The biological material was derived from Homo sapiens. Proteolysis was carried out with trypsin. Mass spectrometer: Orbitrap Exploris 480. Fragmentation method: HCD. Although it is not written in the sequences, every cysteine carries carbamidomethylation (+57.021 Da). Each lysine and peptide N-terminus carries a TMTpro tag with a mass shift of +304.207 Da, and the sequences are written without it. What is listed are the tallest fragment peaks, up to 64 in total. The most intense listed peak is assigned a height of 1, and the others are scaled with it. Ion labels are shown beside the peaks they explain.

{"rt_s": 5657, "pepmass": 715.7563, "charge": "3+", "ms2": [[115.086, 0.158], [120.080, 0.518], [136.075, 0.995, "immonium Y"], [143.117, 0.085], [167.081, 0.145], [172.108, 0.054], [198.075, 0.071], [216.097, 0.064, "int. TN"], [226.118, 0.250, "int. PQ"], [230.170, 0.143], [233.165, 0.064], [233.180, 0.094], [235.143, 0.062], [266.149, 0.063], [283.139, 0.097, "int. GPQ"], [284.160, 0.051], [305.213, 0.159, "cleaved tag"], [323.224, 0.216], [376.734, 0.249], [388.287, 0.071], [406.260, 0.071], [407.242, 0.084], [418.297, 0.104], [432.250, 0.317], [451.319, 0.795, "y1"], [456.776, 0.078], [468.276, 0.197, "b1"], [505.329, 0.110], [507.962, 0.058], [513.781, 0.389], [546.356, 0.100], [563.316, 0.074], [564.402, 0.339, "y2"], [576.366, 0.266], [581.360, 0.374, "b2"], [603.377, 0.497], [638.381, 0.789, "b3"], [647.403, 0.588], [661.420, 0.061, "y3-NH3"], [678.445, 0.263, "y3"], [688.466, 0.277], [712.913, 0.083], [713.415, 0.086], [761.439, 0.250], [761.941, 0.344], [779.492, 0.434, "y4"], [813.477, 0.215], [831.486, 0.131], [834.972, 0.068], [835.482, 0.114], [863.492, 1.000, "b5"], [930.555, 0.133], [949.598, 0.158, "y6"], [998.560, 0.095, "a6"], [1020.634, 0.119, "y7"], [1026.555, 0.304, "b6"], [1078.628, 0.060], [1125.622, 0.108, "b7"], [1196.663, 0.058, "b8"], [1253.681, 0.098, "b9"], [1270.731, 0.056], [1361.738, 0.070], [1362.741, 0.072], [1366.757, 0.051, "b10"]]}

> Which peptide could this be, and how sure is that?
- YLGPQYVAGITNLK (99%)

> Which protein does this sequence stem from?
Lactotransferrin (LTF, P02788), residues 681 to 694.

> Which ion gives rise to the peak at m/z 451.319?
m/z: 451.319 | Ion: y1 | Description: the last residue (K), charge 1+

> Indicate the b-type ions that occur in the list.
b1, b2, b3, b5, b6, b7, b8, b9 and b10.